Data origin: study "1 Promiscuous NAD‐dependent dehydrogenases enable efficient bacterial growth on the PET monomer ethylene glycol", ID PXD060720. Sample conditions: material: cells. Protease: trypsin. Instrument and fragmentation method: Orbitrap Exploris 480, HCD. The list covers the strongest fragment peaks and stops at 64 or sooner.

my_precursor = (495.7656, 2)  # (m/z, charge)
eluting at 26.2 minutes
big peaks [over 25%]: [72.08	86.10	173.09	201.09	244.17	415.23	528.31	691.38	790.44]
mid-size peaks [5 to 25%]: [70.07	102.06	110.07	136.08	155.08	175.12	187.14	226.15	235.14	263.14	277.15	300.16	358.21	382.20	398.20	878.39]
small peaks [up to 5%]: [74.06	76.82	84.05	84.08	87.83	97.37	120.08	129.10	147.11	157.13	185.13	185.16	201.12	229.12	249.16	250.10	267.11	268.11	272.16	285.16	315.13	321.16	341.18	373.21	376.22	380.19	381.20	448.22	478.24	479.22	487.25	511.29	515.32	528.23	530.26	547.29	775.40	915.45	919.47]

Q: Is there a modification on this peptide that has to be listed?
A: No modifications to list.

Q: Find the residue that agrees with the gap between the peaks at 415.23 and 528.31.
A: Spacing 113.08 -> leucine or isoleucine (L/I), residue mass 113.08.

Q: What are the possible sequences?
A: AEVYLGNPK
Est. probability: 99%

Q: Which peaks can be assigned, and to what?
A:
201.09 b2
173.09 a2
691.38 y6
72.08 imm. V
86.10 imm. L/I
528.31 y5
244.17 y2
790.44 y7
415.23 y4
136.08 imm. Y
102.06 imm. E
300.16 b3
235.14 internal VY-28
263.14 internal VY
226.15 y2-18
70.07 imm. P
398.20 y4-17
277.15 internal YL
358.21 y3
249.16 internal YL-28
129.10 y1-18
448.22 internal YLGN
201.12 internal EV-28
84.08 imm. K-17
147.11 y1
341.18 y3-17
272.16 a3
285.16 internal LGN
487.25 parent-17(2+)
84.05 imm. E-18
229.12 internal EV
511.29 y5-17
376.22 internal VYL

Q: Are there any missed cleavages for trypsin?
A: The peptide contains none.

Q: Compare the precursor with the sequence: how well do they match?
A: From the calculated m/z, 495.7664, an error of -1.6 ppm follows.